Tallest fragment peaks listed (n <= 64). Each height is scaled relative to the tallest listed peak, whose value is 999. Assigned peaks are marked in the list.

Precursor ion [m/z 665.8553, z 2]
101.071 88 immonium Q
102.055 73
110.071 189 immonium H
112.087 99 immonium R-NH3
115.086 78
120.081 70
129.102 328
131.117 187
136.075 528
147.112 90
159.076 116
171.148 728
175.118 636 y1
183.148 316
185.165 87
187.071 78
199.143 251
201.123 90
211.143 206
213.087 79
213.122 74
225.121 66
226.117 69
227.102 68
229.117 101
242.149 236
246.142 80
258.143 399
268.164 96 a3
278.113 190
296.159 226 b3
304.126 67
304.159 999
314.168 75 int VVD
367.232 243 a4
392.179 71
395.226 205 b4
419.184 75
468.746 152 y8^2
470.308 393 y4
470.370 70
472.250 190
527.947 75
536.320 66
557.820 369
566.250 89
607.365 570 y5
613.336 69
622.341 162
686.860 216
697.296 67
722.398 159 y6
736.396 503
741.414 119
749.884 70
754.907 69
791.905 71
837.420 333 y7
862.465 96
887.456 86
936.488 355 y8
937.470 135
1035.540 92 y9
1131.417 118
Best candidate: [-17.0265]-QALVVDDHPVVR [0.99]
Mods: cyclisation to pyroglutamate on the N-terminus; Monoisotopic mass: 1329.7041 Da; Precursor mass error: -6.0 ppm; Share of listed intensity explained: 32%; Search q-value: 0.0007

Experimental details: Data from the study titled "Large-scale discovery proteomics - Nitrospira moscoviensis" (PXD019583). Sample source (organism): Nitrospira moscoviensis. Soluble proteins: bead/sonication lysis, TCA precipitation, urea, DTT/IAM, trypsin, high pH RP fractionation (8 fractions). Membranes: French press, ultracentrifugation, DDM solubilisation, LysC/trypsin/chymotrypsin digests, Oasis HLB. Nano-LC DDA on Q Exactive Plus, duplicate injections. Conditions of this sample: run type: fraction series; strain: M-1; genome: NZ_CP011801.1; material: cells; medium: NOB mineral salts medium with nitrite; setting: membrane bioreactor, steady state; extract: soluble protein fraction, high pH reversed-phase fractionated; fraction: high pH fraction 3. Digestion of the proteins employed trypsin.